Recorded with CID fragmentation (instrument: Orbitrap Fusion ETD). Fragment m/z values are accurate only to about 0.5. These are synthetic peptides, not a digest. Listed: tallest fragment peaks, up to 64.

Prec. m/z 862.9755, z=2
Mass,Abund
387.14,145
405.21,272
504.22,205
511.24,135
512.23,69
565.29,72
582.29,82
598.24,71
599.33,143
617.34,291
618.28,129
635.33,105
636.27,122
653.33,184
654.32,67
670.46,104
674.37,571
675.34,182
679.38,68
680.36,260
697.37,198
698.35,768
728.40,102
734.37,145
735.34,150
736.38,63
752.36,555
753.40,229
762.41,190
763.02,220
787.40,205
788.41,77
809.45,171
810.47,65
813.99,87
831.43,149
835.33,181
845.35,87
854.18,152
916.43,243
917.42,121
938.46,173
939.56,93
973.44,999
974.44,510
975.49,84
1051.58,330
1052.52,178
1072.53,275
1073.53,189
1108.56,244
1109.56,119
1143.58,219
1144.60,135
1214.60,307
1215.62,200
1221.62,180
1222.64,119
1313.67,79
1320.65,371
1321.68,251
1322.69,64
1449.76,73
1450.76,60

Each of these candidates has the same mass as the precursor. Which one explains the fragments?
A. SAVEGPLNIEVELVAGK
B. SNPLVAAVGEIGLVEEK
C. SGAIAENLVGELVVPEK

Which one? B, SNPLVAAVGEIGLVEEK.

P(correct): 99%
Marked peaks: 387.14 is y3-18 | 405.21 is y3 | 504.22 is y4 | 511.24 is b5 | 565.29 is b6-17 | 582.29 is b6 | 599.33 is y5-18 | 617.34 is y5 | 618.28 is y5 iso1 | 635.33 is b7-18 | 636.27 is b7-17 | 653.33 is b7 | 654.32 is b7 iso1 | 674.37 is y6 | 675.34 is y6 iso1 | 734.37 is b8-18 | 735.34 is b8-17 | 736.38 is b8-17 iso1 | 752.36 is b8 | 753.40 is b8 iso1 | 762.41 is y15^2 | 787.40 is y7 | 788.41 is y7 iso1 | 809.45 is b9 | 810.47 is b9 iso1 | 854.18 is prec-18^2 | 916.43 is y8 | 917.42 is y8 iso1 | 938.46 is b10 | 939.56 is b10 iso1 | 973.44 is y9 | 974.44 is y9 iso1 | 1051.58 is b11 | 1052.52 is b11 iso1 | 1072.53 is y10 | 1073.53 is y10 iso1 | 1108.56 is b12 | 1109.56 is b12 iso1 | 1143.58 is y11 | 1144.60 is y11 iso1 | 1214.60 is y12 | 1215.62 is y12 iso1 | 1221.62 is b13 | 1222.64 is b13 iso1 | 1313.67 is y13 | 1320.65 is b14 | 1321.68 is b14 iso1 | 1449.76 is b15 | 1450.76 is b15 iso1